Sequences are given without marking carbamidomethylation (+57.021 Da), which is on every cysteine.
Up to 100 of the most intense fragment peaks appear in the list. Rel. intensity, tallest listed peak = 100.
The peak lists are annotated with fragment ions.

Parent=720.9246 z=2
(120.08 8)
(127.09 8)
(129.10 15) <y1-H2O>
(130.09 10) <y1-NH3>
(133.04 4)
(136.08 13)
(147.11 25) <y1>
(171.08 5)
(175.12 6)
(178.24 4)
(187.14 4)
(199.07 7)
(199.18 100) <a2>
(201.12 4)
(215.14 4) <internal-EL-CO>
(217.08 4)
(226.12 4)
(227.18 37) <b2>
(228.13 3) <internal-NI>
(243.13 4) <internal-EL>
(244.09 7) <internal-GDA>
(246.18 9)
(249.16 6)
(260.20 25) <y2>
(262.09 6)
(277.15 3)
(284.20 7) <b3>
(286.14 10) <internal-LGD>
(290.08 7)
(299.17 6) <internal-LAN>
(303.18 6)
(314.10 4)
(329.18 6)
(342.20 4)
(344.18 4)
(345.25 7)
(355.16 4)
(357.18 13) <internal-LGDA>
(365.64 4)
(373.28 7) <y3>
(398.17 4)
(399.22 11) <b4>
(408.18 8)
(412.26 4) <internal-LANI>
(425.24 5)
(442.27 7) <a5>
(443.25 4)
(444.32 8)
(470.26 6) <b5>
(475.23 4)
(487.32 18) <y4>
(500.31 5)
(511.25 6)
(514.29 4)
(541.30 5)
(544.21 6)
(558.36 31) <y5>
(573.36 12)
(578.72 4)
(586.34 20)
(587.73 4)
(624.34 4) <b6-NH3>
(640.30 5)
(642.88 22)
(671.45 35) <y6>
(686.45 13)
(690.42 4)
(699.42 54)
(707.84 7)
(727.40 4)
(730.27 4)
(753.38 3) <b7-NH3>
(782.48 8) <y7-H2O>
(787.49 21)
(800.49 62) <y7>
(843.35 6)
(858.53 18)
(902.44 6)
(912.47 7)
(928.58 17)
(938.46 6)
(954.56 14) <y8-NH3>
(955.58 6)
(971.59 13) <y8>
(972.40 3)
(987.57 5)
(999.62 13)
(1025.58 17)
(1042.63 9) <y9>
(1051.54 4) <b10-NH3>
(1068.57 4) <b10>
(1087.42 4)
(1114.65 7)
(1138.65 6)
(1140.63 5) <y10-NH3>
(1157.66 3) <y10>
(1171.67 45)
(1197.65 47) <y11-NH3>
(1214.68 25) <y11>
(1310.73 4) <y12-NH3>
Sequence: LLGDAK(carb)ELANILK
Certainty: 0.90
PTMs: carbamylation on K6; Molecular formula: C64H113N17O20; Precursor mass error: -0.1 ppm; Intensity explained: 52%; Bonds covered: 11 of 12; Source protein: Transforming growth factor-beta-induced protein ig-h3 (TGFBI, Q15582); Taxon: Homo sapiens; Measured neutral mass: 1439.835 Da; Stretches of unproven order: none

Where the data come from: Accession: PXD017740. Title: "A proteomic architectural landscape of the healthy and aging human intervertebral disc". The sample was taken from Homo sapiens. Spatial proteomics of human lumbar intervertebral discs from a young and an aged cadaver, sampling 11 locations (outer and inner annulus fibrosus, nucleus pulposus and transition zone) across three disc levels to build a reference proteome and describe age-related changes. The digesting enzyme was trypsin. Instrument = Orbitrap Fusion Lumos; fragmentation = HCD.